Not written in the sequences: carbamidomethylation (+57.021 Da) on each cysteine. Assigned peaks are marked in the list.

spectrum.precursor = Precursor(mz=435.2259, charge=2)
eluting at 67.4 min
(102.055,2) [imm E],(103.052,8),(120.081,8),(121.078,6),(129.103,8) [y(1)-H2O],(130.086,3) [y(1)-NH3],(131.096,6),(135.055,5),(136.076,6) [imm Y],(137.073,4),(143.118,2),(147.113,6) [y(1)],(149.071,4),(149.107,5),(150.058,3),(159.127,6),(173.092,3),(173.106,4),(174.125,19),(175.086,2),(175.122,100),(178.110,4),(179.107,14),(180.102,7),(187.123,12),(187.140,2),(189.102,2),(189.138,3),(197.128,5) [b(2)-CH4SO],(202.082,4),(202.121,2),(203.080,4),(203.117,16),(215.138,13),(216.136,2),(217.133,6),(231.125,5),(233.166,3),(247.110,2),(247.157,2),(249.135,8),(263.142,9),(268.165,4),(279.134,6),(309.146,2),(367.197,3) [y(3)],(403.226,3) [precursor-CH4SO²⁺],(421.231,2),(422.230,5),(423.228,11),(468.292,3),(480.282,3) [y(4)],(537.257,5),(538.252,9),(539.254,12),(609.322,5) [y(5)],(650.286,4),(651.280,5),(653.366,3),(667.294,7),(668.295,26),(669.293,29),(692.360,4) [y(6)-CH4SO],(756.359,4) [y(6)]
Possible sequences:
1) LM(+15.99)ELGYK | 90%
Monoisotopic mass: 868.4364 Da
Species: Physcomitrium patens
Order not fixed by the main ion series: G5-Y6

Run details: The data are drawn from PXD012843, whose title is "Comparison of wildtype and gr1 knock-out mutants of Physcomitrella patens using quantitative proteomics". Origin (species): Physcomitrium patens. Conditions of this sample: material: protonema; treatment: high light; time: 1 h; mixed genotypes: wild type background (plastid roGFP2 sensor line) and gr1 knockout. The digest was prepared with trypsin. Which instrument and fragmentation? Q Exactive and HCD.